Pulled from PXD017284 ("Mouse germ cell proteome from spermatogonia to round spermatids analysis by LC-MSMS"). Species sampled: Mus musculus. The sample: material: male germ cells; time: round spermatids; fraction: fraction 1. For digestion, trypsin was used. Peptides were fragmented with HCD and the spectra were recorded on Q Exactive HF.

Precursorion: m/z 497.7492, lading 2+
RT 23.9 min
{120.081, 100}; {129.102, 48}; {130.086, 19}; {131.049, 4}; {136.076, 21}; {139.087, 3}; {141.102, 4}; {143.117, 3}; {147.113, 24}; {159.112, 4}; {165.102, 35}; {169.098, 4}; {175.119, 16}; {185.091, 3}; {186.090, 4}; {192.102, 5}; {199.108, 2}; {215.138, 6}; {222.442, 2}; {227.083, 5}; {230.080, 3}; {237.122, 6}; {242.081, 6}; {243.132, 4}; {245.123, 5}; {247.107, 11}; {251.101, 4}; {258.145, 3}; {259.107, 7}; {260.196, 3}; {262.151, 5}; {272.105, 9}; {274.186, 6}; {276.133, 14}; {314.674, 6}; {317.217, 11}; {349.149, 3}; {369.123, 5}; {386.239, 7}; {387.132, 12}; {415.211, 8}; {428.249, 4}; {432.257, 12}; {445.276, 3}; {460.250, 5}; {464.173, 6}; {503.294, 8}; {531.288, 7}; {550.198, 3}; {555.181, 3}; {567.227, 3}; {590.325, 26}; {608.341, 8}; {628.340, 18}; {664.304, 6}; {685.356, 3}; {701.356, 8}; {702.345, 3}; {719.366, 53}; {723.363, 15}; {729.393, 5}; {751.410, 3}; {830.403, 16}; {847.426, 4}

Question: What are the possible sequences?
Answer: FQESAGLSR
ID confidence: 0.99

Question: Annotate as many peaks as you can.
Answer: 175.119 -> y1, 262.151 -> y2, 432.257 -> y4, 503.294 -> y5, 590.325 -> y6, 719.366 -> y7, 847.426 -> y8, 276.133 -> b2, 245.123 -> y2-NH3, 701.356 -> y7-H2O, 702.345 -> y7-NH3, 830.403 -> y8-NH3, 415.211 -> y8-H2O(2+), 259.107 -> b2-NH3, 258.145 -> internal GLS, 120.081 -> imm F

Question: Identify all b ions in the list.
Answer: b2.

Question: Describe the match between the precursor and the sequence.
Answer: theoretical_mz=497.7513; error=-4.1 ppm.

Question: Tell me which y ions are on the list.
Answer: y1, y2, y4, y5, y6, y7 and y8.